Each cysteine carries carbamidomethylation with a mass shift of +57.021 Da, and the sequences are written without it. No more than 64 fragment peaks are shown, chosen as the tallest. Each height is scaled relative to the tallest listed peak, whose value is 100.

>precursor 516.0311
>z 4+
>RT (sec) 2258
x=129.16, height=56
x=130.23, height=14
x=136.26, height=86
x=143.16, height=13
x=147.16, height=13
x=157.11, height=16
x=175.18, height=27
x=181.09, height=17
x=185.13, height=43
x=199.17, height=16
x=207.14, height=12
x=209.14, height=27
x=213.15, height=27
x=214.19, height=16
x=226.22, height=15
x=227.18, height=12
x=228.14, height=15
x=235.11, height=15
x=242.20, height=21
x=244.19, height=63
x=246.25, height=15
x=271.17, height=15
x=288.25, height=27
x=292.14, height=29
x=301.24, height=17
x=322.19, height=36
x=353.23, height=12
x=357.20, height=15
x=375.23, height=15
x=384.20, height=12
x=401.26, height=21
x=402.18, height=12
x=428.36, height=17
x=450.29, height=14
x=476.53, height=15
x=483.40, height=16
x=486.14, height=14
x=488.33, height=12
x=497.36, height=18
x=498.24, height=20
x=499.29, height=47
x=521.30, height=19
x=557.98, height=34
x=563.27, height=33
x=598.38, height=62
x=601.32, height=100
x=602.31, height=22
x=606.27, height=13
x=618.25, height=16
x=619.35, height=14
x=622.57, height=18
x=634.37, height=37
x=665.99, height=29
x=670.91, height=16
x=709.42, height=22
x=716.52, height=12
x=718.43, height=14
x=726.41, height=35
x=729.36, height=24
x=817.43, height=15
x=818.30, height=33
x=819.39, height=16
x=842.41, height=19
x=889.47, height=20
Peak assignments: y1 +R at 175.18; y3 +LS at 375.23; y5 +PE at 601.32; y5++ at 301.24; y6 +K at 729.36; y7 +L at 842.41; y11++ at 557.98; y12++ +E at 622.57; y13++ +S at 665.99; b2 +AH at 209.14; b3 +L at 322.19; b7 at 634.37; y1-H2O at 157.11; b5-H2O at 488.33; a2 at 181.09; b6 or b18+++ at 563.27; y5 isotope at 602.31
Peptide call: AHLIAGAPSEGSGALKPELSR, almost certain, 99%
Mods: none
Chemical formula: C89H149N27O29
Calculated mass: 2060.1015 Da
Precursor error: -3.0 ppm
Share of listed intensity explained: 31%
Bond coverage: 11 of 20
Precursor neutral mass: 2060.095 Da

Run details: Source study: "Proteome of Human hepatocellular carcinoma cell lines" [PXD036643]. The sample was taken from Homo sapiens. Sample conditions: run type: fraction series; strain: HCCLM3; material: cultured cells; health: hepatocellular carcinoma; medium: DMEM with 10% fetal bovine serum; extract: whole-cell lysate tryptic peptides, high-pH reversed-phase fractionated; fraction: 4. Proteolysis: trypsin. Instrument: Q Exactive HF, HCD. Fragments were measured at unit resolution, so match them within 0.5 m/z.